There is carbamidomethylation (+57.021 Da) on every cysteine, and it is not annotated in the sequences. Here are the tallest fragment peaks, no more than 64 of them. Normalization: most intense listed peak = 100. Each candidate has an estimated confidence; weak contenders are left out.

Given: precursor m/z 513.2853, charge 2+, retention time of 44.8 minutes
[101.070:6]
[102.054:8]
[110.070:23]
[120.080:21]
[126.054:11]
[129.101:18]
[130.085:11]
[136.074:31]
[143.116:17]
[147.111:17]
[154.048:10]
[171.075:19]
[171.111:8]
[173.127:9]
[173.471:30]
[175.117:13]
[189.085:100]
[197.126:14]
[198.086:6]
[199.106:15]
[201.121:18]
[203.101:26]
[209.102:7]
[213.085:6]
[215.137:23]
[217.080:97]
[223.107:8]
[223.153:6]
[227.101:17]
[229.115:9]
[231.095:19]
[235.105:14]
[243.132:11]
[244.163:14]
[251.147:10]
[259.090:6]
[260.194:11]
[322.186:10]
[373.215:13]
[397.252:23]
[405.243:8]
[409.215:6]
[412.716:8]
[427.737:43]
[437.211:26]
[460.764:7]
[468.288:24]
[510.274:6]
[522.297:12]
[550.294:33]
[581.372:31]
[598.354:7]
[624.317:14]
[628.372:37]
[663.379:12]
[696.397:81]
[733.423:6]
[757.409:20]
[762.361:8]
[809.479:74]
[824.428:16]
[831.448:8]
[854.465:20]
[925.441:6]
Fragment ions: 147.111 y1; 260.194 y2; 397.252 y3; 468.288 y4; 581.372 y5; 696.397 y6; 809.479 y7; 405.243 y7++; 217.080 b2; 129.101 y1-H2O; 130.085 y1-NH3; 460.764 y8-H2O++; 189.085 a2; 201.121 int. ID-CO; 209.102 int. AH; 215.137 int. EI-CO; 223.153 int. HI-CO; 229.115 int. ID; 243.132 int. EI; 251.147 int. HI; 322.186 int. LAH; 437.211 int. DLAH; 102.054 Imm-E; 110.070 Imm-H
Potential peptides:
#1 SEIDLAHIK (confident)
Theoretical neutral mass: 1024.5553 Da | Bonds covered: 7 of 8 | Neutral mass: 1024.556 Da | Residues whose order the peaks leave open: S1-E2
Probably co-isolated: TELEEITVNHPTR, 3+, precursor 513.60. Ions: 175.117 y1; 231.095 b2; 373.215 y3; 510.274 y4; 624.317 y5; 824.428 y7

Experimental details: The sample was sourced from Labeo rohita. Conditions of this sample: material: intestine tissue; treatment: vehicle (PBS injection); time: 48 hours post infection. The digestion used trypsin. The mass spectrometer used was Orbitrap Fusion, with HCD as the fragmentation method.